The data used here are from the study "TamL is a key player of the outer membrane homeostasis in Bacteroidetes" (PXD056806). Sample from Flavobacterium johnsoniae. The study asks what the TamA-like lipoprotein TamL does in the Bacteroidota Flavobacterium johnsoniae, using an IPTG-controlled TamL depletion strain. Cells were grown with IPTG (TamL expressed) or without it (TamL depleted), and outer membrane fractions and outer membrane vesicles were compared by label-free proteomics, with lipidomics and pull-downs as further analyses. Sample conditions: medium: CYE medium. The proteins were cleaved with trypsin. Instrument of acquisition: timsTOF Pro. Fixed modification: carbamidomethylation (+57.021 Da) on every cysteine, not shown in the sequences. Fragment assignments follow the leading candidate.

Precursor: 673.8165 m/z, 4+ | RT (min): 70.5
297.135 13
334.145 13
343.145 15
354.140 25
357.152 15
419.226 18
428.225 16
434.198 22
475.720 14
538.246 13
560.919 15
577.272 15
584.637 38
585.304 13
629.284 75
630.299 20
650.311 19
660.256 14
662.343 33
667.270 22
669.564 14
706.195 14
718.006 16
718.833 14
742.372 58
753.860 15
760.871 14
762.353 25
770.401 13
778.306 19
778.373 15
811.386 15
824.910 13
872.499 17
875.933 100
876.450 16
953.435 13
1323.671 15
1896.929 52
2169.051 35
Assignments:
629.284,y5
742.372,y6
428.225,y7^2
1323.671,y11
662.343,y11^2
1896.929,y16
2169.051,y19
419.226,y7-18^2
343.145,b3-18
778.306,b7-18
669.564,parent-17^4
354.140,int. SEH
Best hit: CSLYGSQFSMAHPEIELLSEHEK (confidence 90%)
Modifications: only the fixed ones
Mass error: +2.2 ppm
Bonds covered: 6 of 22
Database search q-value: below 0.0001
Precursor neutral mass: 2691.237 Da
Residues whose order the peaks leave open: C1-Y4, G5-Q7, F8-H12, P13-E16, S19-K23